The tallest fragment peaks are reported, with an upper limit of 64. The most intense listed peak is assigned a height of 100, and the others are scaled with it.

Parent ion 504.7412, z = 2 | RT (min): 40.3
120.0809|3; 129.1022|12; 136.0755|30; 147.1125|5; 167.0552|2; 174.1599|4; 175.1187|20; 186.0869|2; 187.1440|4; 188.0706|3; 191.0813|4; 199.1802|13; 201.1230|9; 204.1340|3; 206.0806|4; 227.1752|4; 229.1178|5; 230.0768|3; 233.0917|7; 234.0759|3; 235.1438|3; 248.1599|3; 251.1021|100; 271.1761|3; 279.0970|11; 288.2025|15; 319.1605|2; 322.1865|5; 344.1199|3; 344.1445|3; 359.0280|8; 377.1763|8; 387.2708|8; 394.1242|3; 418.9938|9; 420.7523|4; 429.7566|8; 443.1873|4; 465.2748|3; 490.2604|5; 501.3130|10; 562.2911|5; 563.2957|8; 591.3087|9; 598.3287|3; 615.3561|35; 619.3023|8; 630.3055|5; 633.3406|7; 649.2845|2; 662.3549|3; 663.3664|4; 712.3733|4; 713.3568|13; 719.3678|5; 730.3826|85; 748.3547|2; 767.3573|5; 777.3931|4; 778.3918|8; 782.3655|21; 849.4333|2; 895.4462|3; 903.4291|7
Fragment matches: 175.1187 [y1+ +R] | 288.2025 [y2+ +I] | 387.2708 [y3+ +V] | 501.3130 [y4+ +N] | 615.3561 [y5+ +N] | 730.3826 [y6+ +D] | 279.0970 [b2+ +DY] | 394.1242 [b3+ +D] | 271.1761 [y2-NH3+] | 598.3287 [y5-NH3+] | 712.3733 [y6-H2O+] | 713.3568 [y6-NH3+] | 251.1021 [a2+] | 230.0768 [DN internal] | 344.1199 [DNN internal] | 443.1873 [DNNV internal] | 136.0755 [immonium Y]
Best match: DYDNNVIR [0.99]
Theoretical neutral mass: 1007.4672 Da; Precursor error: +0.6 ppm; Matched intensity: 58%; Cleavages seen: 6 of 7; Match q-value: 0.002; Termini: one end was not made by the enzyme

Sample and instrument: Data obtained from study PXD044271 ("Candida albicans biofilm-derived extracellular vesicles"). Species: Candida albicans. Sample details: strain: SC5314; material: biofilm-derived extracellular vesicles; medium: RPMI 1640 with HEPES; time: 48 h biofilm growth. Proteolysis was carried out with trypsin. Recorded on Q Exactive HF.